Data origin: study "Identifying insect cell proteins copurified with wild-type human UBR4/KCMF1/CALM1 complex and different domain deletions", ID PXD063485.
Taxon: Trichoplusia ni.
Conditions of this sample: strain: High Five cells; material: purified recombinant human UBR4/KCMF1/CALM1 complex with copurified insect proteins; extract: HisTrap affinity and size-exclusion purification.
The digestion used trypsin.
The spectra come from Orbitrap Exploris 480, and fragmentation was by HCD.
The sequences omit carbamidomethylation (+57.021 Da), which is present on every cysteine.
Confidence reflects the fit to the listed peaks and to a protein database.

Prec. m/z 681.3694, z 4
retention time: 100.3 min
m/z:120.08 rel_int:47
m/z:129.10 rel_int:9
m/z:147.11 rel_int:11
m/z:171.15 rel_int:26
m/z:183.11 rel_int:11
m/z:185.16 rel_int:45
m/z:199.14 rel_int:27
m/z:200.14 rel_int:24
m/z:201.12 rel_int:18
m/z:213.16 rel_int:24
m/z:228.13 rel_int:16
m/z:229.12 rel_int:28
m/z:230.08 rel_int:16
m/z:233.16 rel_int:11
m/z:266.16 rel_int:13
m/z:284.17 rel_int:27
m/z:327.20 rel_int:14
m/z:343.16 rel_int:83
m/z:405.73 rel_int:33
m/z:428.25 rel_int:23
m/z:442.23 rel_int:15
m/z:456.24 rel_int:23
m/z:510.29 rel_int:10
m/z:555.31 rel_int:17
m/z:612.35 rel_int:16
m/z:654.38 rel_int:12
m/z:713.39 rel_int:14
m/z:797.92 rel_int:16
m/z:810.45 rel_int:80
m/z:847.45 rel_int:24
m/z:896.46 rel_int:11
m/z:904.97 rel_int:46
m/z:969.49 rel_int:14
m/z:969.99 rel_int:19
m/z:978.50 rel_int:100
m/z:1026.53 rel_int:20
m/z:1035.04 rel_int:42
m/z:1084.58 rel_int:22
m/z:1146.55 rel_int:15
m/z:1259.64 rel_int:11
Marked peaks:
120.08  immonium F
129.10  y1-H2O+
147.11  y1+
171.15  int. VV-CO
185.16  int. LV-CO
199.14  int. VV
200.14  int. NL-CO
201.12  a2+
213.16  int. LV
228.13  int. NL
229.12  b2+
230.08  int. DN
266.16  y2-H2O+
284.17  y2+
327.20  int. NLV
343.16  b3+
405.73  y7++
428.25  a4+
442.23  y12+++
456.24  b4+
555.31  b5+
612.35  y5+
654.38  b6+
713.39  y6+
797.92  y14++
810.45  y7+
847.45  y15++
896.46  y16-NH3++
904.97  y16++
969.49  y17-H2O++
969.99  y17-NH3++
978.50  y17++
1035.04  y18++
1084.58  y19++
Call: LDNLVVIFDVNRLGQSEPTSLQHK
Assignment confidence: 99%
Mods: none
Calculated mass: 2721.4450 Da
Error: +1.3 ppm
Intensity explained: 92%
Measured neutral mass: 2721.448 Da